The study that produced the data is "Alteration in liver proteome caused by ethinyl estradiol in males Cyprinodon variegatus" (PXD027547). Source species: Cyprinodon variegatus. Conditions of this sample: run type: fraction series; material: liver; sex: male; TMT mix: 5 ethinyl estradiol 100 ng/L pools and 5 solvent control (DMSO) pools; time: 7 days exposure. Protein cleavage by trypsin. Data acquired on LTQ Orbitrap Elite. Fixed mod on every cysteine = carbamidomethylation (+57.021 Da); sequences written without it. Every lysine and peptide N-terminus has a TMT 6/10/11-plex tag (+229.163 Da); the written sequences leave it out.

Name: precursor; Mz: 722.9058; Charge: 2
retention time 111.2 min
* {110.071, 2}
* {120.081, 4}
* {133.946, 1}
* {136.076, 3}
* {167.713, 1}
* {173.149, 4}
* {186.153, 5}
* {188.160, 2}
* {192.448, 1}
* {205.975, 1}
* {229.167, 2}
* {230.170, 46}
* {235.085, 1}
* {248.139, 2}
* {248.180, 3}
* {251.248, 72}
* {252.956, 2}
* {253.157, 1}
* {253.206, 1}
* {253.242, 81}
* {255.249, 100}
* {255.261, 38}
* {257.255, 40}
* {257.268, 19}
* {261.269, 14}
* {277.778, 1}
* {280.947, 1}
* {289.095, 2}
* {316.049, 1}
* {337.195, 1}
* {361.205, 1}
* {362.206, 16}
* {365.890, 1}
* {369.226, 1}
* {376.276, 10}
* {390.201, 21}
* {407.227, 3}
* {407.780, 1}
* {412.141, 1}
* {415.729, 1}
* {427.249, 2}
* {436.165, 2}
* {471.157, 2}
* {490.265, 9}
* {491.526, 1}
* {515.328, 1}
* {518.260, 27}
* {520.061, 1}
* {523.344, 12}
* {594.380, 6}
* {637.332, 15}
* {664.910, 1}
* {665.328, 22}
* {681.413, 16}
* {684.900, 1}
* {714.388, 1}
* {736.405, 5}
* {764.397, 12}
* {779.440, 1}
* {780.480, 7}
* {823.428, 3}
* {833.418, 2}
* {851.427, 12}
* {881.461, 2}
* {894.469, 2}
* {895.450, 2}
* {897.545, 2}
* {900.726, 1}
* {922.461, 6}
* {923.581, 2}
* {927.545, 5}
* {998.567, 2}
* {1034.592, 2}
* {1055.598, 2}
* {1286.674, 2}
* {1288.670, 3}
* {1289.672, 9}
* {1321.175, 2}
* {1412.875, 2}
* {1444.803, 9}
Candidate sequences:
1. CQFVSAFK (very strong, 99%)
Modified residues: only the fixed ones; Formula: C61[13C]8H107N13[15N]2O16S; Precursor mass error: +1.4 ppm; Matched intensity: 37%; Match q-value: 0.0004; Protein match: Xanthine dehydrogenase/oxidase (A0A3Q2CXN6); Position in protein: 433-440; Taxon: Cyprinodon variegatus; Precursor neutral mass: 1443.797 Da; Stretches of unproven order: none
Annotated peaks:
y1	376.28
y2	523.34
y3	594.38
y4	681.41
y5	780.48
y6	927.55
y7	1055.60
b1	390.20
b2	518.26
b3	665.33
b4	764.40
b5	851.43
b6	922.46
b5-H2O	833.42
a1	362.21
a2	490.27
a3	637.33
a4	736.41
a5	823.43
a6	894.47
precursor-NH3(2+)	714.39
precursor	1444.80
immonium F	120.08
intact tag	230.17